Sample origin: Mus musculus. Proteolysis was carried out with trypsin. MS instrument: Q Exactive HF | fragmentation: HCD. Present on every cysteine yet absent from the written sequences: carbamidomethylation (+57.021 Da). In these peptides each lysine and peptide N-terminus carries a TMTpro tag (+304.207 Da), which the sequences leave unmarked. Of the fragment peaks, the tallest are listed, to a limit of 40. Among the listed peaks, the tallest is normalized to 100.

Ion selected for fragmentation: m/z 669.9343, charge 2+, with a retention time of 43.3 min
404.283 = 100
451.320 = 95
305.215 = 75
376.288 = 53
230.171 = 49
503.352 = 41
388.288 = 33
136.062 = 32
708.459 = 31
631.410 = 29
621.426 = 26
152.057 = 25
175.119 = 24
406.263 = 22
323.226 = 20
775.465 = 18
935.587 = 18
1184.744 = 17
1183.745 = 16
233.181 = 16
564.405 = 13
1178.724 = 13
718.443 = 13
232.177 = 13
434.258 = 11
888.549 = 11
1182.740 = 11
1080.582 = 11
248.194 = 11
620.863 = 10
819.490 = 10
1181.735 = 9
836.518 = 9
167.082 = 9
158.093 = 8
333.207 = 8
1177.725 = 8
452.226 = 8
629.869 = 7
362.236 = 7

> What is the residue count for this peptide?
7 residues long.

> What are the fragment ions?
y1 (451.320) | y2 (564.405) | y3 (621.426) | y4 (708.459) | y5 (836.518) | y6 (935.587) | b1 (404.283) | b2 (503.352) | b3 (631.410) | b4 (718.443) | b5 (775.465) | b6 (888.549) | y5-17 (819.490) | a1 (376.288) | intact tag (305.215)

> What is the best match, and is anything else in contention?
VVQSGIK (confident, 99%)